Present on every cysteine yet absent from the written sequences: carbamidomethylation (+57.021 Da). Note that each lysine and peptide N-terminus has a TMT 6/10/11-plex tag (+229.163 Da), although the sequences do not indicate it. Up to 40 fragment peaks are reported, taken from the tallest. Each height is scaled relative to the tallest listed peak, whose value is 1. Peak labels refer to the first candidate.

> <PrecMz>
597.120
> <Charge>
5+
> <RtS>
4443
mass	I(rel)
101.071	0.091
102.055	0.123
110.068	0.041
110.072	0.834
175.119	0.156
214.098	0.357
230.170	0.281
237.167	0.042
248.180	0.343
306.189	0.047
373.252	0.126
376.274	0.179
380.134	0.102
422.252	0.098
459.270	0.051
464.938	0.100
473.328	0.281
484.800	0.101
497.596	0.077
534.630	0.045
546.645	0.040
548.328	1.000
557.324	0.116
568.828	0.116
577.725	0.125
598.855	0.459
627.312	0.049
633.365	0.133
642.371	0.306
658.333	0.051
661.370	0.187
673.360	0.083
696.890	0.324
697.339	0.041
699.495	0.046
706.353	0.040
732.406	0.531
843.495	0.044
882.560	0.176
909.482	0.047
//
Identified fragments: 175.119 is y1, 673.360 is y6, 568.828 is y10²⁺, 661.370 is y12²⁺, 696.890 is y13²⁺, 732.406 is y14²⁺, 373.252 is b3²⁺, 909.482 is y8-NH3, 484.800 is b6-H3PO4²⁺, 598.855 is b8-H3PO4²⁺, 642.371 is b9-H3PO4²⁺, 101.071 is Q immonium, 110.072 is H immonium, 230.170 is whole tag
First choice: GTKPGS[Phospho]LDSHAAGQPLPRPSVSQR (70%); alternatively GT[Phospho]KPGSLDSHAAGQPLPRPSVSQR (15%); alternatively something unlisted (15%)
Too few site-determining ions to place the modification firmly.
Neutral mass: 2980.564 Da

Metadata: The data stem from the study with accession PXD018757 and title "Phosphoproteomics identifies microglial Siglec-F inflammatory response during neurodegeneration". Species: Mus musculus. Phosphoproteomics of mouse models of neurodegeneration (CK-p25, 5XFAD, Tau P301S) in hippocampus and cortex, compared with wild-type or control mice. TMT-multiplexed peptides were enriched for phosphotyrosine, MAPK/CDK substrate motifs or global phosphopeptides. Urea lysis, trypsin digestion, TMT 6/10-plex labelling, pTyr IP plus IMAC, pSer/pThr motif IP, high-pH fractionation, Fe-NTA; nanoLC-MS/MS on Q Exactive Plus/HF-X Orbitrap, HCD. Experimental condition: method: TMT labelled, phosphopeptide enrichment, LC-MS/MS. Enzyme used for proteolysis: trypsin. The method of fragmentation was HCD.